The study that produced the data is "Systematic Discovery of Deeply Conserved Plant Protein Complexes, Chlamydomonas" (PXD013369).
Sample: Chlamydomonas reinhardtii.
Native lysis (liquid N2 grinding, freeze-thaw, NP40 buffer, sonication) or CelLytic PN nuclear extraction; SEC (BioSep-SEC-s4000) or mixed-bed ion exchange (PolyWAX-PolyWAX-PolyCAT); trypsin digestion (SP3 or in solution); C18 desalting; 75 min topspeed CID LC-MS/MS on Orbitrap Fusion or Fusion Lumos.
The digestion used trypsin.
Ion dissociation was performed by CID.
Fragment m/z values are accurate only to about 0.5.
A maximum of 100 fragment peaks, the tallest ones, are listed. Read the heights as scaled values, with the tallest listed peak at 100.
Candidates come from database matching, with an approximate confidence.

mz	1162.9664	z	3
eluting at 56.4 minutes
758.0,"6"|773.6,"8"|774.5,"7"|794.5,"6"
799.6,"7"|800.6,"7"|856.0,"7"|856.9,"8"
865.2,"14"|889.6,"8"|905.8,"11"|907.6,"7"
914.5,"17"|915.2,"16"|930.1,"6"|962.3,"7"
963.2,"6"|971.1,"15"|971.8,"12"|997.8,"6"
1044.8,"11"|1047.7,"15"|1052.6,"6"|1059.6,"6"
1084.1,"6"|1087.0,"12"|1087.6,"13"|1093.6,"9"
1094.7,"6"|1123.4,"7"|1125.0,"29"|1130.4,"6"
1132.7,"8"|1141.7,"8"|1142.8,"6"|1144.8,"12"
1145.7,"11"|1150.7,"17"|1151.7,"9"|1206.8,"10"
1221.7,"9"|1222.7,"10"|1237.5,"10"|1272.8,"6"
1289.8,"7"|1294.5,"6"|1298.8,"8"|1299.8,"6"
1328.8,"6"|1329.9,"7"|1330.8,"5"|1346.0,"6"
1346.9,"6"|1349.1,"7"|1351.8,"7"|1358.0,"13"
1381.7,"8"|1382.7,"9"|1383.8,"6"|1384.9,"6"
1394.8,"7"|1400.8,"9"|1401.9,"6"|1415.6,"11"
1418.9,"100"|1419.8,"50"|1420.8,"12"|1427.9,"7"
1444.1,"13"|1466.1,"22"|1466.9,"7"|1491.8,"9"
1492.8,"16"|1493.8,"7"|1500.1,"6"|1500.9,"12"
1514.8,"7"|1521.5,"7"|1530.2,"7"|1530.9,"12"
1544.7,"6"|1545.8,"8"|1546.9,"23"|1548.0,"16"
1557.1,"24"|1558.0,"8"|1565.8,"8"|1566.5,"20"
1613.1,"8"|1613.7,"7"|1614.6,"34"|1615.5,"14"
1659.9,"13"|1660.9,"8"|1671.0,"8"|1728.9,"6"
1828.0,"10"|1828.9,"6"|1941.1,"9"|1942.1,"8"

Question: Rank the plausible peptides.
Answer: DIKAETDQLTHVYTLVIKPDNTYQVLIDLK
Confidence: 99%
Could also be: n/a

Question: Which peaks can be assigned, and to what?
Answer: y10 (1206.8), y12 (1418.9), y13 (1546.9), y14 (1659.9), y21++ (1237.5), y23++ (1358.0), y24++ (1415.6), y25++ (1466.1), y27++ (1565.8), y29+++ (1125.0), b12 (1351.8), b13 (1514.8), b13++ (758.0), b15 (1728.9), b15++ (865.2), b16 (1828.0), b16++ (914.5), b17 (1941.1), b17++ (971.1), b25++ (1444.1), b28++ (1614.6), b29++ (1671.0), y12-H2O (1400.8), b27++ or y27-H2O++ (1557.1), y12-H2O isotope (1401.9), y12 isotope (1419.8), y13 isotope (1548.0), y14 isotope (1660.9), b16 isotope (1828.9), b17 isotope (1942.1)

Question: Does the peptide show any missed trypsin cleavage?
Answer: Cleavage was missed after K3, for a total of 1.

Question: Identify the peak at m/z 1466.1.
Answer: m/z 1466.1 is y25++: the last 25 residues (TDQLTHVYTLVIKPDNTYQVLIDLK), charge 2+.